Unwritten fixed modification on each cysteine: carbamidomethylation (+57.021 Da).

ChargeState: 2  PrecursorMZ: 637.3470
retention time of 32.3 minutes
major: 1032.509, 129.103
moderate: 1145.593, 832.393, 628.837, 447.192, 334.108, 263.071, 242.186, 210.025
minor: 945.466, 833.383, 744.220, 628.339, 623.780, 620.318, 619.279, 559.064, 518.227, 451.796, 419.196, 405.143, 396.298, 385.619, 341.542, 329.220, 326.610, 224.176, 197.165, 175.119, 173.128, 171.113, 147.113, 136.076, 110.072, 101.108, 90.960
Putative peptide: KLSISEQNAQR
Probability: 99%
Calculated mass: 1272.6786 Da
Precursor mass error: +0.7 ppm
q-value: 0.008
From protein: Apolipoprotein B-100 (Apob, E9Q414)
Neutral mass: 1272.679 Da
Residues whose order the peaks leave open: S5-Q10
Matched peaks:
  101.108 a1
  175.119 y1
  224.176 b2-H2O
  242.186 b2
  329.220 b3
  628.339 p-H2O++
  628.837 p-NH3++
  832.393 y7
  1032.509 y9
  1145.593 y10

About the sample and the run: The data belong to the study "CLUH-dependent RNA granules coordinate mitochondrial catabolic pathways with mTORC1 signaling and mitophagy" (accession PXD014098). organism=Mus musculus. Sample details: material: primary hepatocytes; genotype: liver-specific Cluh knockout. The enzyme used for digestion was trypsin. The mass spectrometer used was Q Exactive, with HCD as the fragmentation method.